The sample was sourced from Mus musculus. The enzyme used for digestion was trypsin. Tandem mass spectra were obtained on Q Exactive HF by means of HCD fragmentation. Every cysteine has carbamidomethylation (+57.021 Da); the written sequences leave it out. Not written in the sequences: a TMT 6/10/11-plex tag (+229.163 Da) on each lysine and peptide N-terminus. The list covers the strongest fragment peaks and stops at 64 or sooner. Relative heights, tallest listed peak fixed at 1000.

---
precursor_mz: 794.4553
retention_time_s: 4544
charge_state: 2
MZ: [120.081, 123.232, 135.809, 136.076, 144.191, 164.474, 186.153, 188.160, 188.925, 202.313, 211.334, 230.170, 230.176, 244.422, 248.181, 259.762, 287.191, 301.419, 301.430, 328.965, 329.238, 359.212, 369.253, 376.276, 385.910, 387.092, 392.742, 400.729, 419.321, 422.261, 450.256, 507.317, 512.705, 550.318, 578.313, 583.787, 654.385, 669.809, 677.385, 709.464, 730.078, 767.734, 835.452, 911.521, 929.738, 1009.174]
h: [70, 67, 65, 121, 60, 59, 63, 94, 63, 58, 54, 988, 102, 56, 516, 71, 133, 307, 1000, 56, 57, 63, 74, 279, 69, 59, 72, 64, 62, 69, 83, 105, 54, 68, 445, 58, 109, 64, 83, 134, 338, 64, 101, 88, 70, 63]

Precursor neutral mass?
It comes to 1586.896 Da, via (m/z − 1.00728) × 2.

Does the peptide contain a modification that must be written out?
Nope.

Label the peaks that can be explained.
y1 (376.276), y2 (507.317), y3 (654.385), y6 (911.521), b1 (287.191), b2 (450.256), b3 (578.313), b4 (677.385), b6 (835.452), a2 (422.261), a3 (550.318), immonium F (120.081), immonium Y (136.076), tag ion (230.170)

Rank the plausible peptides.
GYQVTGVFMK (99%)

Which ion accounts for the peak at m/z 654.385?
The ion observed at m/z 654.385 is y3. It represents the last 3 residues (FMK), charge 1+.